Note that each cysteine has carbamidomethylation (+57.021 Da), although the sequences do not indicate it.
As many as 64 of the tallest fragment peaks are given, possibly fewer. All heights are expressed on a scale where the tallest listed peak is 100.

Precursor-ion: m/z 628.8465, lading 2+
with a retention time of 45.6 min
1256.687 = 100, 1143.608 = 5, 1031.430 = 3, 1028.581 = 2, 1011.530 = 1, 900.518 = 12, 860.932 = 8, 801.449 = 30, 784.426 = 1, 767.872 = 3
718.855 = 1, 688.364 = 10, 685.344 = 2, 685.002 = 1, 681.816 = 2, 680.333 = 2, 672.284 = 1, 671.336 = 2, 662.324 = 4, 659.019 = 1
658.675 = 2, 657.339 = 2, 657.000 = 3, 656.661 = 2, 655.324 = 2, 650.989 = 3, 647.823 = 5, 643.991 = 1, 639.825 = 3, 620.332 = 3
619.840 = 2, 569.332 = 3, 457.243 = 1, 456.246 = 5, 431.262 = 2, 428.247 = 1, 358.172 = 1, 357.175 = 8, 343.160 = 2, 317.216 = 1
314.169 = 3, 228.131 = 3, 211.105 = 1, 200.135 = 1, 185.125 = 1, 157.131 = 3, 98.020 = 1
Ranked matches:
* IDQVLQENGIK | 0.99
PTMs: none
Chemical formula: C54H93N15O19
Monoisotopic mass: 1255.6772 Da
Mass error: +1.0 ppm
Matched intensity: 73%
Bond coverage: 7 of 10
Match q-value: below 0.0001
Taxon: Cuniculiplasma divulgatum
Annotated peaks: {"211.105": "b2-H2O", "317.216": "y3", "343.160": "DQV internal", "357.175": "b3", "431.262": "y4", "456.246": "b4", "569.332": "b5", "619.840": "p-H2O^2", "620.332": "p-NH3^2", "671.336": "y6-NH3", "688.364": "y6", "784.426": "y7-NH3", "801.449": "y7", "900.518": "y8", "1028.581": "y9", "1143.608": "y10", "1256.687": "p"}

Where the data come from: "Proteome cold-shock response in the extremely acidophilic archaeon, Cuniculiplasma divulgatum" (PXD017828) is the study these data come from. Sample species: Cuniculiplasma divulgatum. The study asks how the acidophilic archaeon Cuniculiplasma divulgatum responds to a short cold shock. Triplicate exponential cultures grown at 37 °C were split; one half was placed at 0 °C for 3 h while the other half stayed at 37 °C, and intracellular proteomes were compared by label-free quantification. Recorded for this sample: strain: S5 (JCM 30642T); material: cells; medium: modified DSMZ medium 88. Proteolysis: trypsin.